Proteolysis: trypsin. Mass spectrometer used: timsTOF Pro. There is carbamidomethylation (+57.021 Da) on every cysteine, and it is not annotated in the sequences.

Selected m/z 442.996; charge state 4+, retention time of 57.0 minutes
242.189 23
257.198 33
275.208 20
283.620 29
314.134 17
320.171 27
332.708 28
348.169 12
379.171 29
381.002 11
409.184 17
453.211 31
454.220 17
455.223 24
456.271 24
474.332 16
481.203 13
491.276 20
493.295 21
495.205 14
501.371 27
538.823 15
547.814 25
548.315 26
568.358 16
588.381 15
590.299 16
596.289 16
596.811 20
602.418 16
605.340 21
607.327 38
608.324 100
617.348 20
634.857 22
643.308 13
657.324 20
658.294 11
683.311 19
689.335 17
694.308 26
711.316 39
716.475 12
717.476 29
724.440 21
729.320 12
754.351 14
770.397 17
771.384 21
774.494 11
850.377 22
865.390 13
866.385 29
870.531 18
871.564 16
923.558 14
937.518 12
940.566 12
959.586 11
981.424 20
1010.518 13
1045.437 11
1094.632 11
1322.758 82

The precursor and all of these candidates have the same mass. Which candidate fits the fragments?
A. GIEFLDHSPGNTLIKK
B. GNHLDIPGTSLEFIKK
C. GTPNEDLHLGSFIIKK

The answer is A.

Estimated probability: 99%
Ions assigned: 275.21 [y2]; 501.37 [y4]; 602.42 [y5]; 716.48 [y6]; 870.53 [y8]; 1094.63 [y10]; 547.81 [y10²⁺]; 605.34 [y11²⁺]; 1322.76 [y12]; 257.20 [y2-H2O]; 538.82 [y10-H2O²⁺]; 596.81 [y11-NH3²⁺]; 657.32 [b6-H2O]; 379.17 [int HSPG]; 453.21 [int LDHS]; 548.32 [y10²⁺+i]